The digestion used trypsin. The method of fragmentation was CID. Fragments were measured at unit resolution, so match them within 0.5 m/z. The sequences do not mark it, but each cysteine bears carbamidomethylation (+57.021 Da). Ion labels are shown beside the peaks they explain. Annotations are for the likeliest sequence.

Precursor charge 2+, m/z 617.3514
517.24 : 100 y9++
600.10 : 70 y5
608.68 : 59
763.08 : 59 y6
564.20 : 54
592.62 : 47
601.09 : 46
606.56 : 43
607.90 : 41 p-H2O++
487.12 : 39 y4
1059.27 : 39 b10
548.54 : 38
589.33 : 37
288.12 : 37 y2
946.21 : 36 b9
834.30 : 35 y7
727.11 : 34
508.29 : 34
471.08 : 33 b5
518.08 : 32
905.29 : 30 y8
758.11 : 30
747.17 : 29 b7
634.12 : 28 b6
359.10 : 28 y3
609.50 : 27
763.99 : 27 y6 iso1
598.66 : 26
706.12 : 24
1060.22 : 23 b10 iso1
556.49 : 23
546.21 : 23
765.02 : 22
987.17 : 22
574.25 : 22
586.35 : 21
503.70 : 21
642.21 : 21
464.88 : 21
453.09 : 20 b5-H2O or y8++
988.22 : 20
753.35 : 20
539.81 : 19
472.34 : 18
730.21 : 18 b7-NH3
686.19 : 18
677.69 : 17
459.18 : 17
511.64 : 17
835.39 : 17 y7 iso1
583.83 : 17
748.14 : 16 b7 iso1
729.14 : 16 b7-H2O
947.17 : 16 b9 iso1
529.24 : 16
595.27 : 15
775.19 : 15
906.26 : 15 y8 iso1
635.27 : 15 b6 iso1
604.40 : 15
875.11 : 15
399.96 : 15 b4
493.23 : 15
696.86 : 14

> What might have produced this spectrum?
SIQAAYIQAIR
Assignment confidence: 99%
Not ruled out: none in contention

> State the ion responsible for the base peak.
For m/z 517.24, the assignment is y9++: the last 9 residues (QAAYIQAIR), charge 2+.

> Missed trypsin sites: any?
Count: 0.

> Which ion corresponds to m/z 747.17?
The peak at m/z 747.17 comes from b7, that is, the first 7 residues (SIQAAYI), charge 1+.